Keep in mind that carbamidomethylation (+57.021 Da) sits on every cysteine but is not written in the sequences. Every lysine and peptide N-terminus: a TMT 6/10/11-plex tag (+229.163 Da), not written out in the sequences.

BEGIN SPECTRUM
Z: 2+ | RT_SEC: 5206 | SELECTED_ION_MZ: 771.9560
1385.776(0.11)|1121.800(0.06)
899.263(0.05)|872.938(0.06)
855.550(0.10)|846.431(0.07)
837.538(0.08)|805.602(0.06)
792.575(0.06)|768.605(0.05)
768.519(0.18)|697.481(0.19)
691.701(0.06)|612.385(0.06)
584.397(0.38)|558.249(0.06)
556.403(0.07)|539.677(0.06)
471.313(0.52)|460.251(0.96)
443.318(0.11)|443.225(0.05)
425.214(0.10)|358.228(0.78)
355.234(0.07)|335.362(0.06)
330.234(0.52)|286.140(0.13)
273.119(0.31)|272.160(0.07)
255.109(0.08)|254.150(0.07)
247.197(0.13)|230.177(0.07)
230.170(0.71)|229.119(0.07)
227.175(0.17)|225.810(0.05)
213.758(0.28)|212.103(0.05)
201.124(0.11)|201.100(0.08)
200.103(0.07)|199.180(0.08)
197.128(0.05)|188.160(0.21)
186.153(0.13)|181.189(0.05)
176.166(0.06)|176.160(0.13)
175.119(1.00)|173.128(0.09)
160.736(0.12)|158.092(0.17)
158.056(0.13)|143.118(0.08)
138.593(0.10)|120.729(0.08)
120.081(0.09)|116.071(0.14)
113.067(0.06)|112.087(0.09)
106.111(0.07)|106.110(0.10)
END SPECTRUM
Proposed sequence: QLLLASIDGLDR
Confidence: 99%
Modifications: only the fixed ones | Molecular formula: C65[13C]4H120N17[15N]O21 | Intensity explained: 69% | Cleavages seen: 8 of 11 | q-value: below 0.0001 | Protein: Protein phosphatase methylesterase 1 (Dmel\CG5068, Q95R98) | Position in protein: 340-351 | Neutral mass: 1541.897 Da | Order not shown by the fragments: I7-D8, G9-D11
What each peak is:
m/z 175.119: y1 +R
m/z 460.251: y4 +GLD
m/z 846.431: y8
m/z 358.228: b1 +Q
m/z 471.313: b2 +L
m/z 584.397: b3 +L
m/z 697.481: b4 +L
m/z 768.519: b5 +A
m/z 855.550: b6 +S
m/z 158.092: y1-17
m/z 273.119: y2-17
m/z 443.225: y4-17
m/z 558.249: y5-17
m/z 837.538: b6-18
m/z 330.234: a1
m/z 443.318: a2
m/z 556.403: a3
m/z 173.128: int. SI-28
m/z 199.180: int. LL-28
m/z 201.124: int. SI
m/z 227.175: int. LL
m/z 229.119: int. ID
m/z 254.150: int. LAS-18
m/z 272.160: int. LAS
m/z 286.140: int. IDG
m/z 112.087: immonium R-17
m/z 230.170: whole tag

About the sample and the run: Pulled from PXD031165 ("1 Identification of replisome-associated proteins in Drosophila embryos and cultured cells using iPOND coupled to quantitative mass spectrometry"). The sample was obtained from Drosophila melanogaster. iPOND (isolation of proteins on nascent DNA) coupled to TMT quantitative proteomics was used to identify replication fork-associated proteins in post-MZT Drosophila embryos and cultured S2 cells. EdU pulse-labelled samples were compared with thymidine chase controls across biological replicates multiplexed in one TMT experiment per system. Sample details: material: whole embryos; time: 3-5 h after egg laying (post-MZT); extract: iPOND streptavidin pull-down of EdU-labelled nascent chromatin; multiplexed conditions: EdU pulse and thymidine chase replicates. The digestion used trypsin. Fragmentation type: HCD.